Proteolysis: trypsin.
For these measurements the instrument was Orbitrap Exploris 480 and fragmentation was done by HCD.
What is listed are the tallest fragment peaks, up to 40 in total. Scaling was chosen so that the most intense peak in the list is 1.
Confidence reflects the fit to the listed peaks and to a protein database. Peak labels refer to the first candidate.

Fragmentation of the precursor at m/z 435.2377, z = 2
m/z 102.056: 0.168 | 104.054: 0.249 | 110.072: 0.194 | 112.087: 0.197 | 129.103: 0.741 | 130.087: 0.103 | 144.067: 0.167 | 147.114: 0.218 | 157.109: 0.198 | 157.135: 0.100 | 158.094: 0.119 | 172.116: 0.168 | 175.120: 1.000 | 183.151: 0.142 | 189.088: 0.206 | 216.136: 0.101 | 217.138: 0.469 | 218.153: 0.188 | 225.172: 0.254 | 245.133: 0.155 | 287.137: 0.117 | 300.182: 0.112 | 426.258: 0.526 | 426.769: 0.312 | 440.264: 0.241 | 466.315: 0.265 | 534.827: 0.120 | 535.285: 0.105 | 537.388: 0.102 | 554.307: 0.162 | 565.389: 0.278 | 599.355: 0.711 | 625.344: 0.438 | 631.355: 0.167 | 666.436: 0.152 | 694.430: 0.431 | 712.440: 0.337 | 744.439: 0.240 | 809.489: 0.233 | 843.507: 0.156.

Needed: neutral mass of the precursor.
First m/z − 1.00728, then × 2: 868.461 Da.

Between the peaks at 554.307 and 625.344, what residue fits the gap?
Observed difference: 71.037. Matching residue: alanine (A). Residue mass: 71.037.

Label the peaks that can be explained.
ion	m/z
y1	175.120
y4	440.264
y5	554.307
y6	625.344
b2	245.133
y1-H2O	157.109
y1-NH3	158.094
a2	217.138
Imm-M	104.054
Imm-R-NH3	112.087

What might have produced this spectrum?
1) MLANPAPR (confidence 0.99)
Further peaks fit a co-eluting peptide: RLPVVER, charge 2, m/z 434.77; its peaks: b4 466.315, b5 565.389, y5 599.355, b6 694.430, y6 712.440